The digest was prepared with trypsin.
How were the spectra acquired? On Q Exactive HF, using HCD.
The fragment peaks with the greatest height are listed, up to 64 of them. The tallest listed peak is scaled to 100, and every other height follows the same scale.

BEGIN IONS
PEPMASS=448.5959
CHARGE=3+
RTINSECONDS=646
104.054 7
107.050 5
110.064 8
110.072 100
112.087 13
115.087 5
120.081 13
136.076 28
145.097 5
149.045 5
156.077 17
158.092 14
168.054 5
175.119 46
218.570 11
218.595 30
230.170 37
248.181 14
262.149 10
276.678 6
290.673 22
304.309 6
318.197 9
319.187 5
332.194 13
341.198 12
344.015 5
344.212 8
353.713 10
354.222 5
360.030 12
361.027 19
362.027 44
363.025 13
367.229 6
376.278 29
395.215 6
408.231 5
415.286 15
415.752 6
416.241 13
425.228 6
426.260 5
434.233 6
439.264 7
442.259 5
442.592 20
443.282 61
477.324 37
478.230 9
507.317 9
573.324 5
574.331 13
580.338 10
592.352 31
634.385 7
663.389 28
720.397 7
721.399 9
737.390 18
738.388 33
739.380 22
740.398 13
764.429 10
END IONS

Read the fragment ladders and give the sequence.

Neutral precursor mass: 1342.766 Da, from m/z 448.5959 at charge 3+.

The y ions, taken from the C-terminus, build up from water plus a proton (19.018):
y1 376.278: +357.260 = K(+229.16)
y2 477.324: +101.046 = T
y3 592.352: +115.028 = D
y4 663.389: +71.037 = A
y5 764.429: +101.040 = T
Beyond the last y ion, up to the whole peptide (MH+): 579.34 = unidentified residues

b ladder as read from the N-terminus, with a proton (1.007) as the base:
b? 344.212: +343.205 = a gap consistent with N, or G + G, after taking off the terminal +229.16
b? 443.282: +99.070 = V
b? 580.338: +137.056 = H

That gives <343.205>VHTADTK[TMT6plex]; these steps do not settle the rest.

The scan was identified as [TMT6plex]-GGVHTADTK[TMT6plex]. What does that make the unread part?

- [TMT6plex]-GG: calculated 343.206, observed 343.205
Peptide mass: 1342.761 Da (calculated).

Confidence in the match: very high
Assigned peaks: 110.072 [Imm-H]; 230.170 [tag ion]; 290.673 [b4 2+]; 332.194 [y4 2+]; 341.198 [b5 2+]; 344.212 [b2]; 376.278 [y1]; 415.286 [a3]; 425.228 [b7-H2O 2+]; 434.233 [b7 2+]; 442.592 [p-H2O 3+]; 443.282 [b3]; 477.324 [y2]; 574.331 [y3-H2O]; 580.338 [b4]; 592.352 [y3]; 663.389 [y4]; 764.429 [y5]